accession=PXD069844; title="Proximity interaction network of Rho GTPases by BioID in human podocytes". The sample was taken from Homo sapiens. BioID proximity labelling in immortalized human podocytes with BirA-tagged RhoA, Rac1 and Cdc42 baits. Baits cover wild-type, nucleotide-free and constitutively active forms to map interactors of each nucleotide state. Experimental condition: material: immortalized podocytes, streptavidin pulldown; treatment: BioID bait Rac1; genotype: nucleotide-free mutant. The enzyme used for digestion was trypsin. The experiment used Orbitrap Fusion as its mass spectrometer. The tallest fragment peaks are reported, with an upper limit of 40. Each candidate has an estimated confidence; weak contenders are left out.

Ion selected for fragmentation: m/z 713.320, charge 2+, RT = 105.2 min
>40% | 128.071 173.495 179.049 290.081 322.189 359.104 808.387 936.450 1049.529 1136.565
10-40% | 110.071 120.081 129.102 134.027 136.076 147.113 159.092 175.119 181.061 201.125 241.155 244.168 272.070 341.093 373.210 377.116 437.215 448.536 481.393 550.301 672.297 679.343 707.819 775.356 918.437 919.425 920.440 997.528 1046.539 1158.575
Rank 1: C(cm)QSLQEELDFR
Estimated probability: 0.99
Mods: carboxymethylation on C1
Molecular formula: C59H92N16O23S
Backbone bonds with an ion: 9 of 10
Order taken from the database: C1-Q2
Matched peaks: 322.189 = y2, 1136.565 = y9, 936.450 = y7, 808.387 = y6, 290.081 = b2, 359.104 = b3-18, 1049.529 = y8, 679.343 = y5, 919.425 = y7-17, 175.119 = y1, 377.116 = b3, 134.027 = a1, 272.070 = b2-18, 201.125 = int(SL), 120.081 = immonium F, 550.301 = y4, 918.437 = y7-18, 437.215 = y3